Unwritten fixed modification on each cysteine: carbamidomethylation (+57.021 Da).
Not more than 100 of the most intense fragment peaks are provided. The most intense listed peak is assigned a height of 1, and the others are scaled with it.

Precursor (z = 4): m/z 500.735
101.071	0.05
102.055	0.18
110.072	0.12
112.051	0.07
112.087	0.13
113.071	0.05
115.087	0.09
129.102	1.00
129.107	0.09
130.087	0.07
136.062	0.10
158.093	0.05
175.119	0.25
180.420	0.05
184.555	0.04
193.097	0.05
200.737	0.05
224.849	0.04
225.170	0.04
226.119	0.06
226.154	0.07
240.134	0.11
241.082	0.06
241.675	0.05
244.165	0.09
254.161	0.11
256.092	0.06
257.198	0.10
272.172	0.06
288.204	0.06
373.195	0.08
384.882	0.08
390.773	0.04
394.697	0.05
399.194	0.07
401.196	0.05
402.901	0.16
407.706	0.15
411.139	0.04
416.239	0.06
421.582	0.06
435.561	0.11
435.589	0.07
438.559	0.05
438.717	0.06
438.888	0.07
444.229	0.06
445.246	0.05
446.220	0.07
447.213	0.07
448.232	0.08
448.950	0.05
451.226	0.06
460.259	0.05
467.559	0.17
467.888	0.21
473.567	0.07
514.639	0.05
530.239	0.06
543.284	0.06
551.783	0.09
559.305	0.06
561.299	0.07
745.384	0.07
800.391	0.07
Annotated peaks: none
Suggested sequence: none found
Precursor neutral mass: 1998.911 Da

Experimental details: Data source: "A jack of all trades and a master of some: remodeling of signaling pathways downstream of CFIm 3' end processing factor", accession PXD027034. The sample was prepared from Homo sapiens. Sample conditions: material: cultured cells (cell line). Instrument for these spectra: Q Exactive HF.